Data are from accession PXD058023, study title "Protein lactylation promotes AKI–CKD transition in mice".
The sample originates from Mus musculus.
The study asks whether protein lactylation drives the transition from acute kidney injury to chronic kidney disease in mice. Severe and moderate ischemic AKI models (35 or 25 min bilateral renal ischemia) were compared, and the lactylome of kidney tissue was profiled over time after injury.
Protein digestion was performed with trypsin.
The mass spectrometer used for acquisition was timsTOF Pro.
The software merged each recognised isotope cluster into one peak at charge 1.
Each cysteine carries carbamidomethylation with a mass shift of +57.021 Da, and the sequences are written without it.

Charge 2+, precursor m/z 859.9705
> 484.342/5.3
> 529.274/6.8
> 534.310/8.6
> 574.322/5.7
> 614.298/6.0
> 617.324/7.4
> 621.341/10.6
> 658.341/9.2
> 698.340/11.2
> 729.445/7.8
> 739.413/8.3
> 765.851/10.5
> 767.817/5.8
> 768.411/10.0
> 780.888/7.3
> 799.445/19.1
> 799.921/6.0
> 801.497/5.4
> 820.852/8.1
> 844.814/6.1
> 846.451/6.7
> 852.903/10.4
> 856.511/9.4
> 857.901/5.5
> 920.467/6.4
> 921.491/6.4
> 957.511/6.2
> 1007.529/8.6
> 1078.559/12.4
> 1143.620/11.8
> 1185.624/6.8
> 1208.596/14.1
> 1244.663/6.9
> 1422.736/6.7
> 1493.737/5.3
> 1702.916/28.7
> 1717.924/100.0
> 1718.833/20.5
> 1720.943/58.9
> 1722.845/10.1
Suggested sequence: LAIK(+86.04)EASADLSPYVR
Match probability: 0.40
Alternatives: none of these [0.60]
Observed mass: 1717.926 Da
Assigned peaks: b7 (799.445); y10 (1078.559); y5 (621.341); y9 (1007.529); y4 (534.310); b11 (1185.624); y8 (920.467)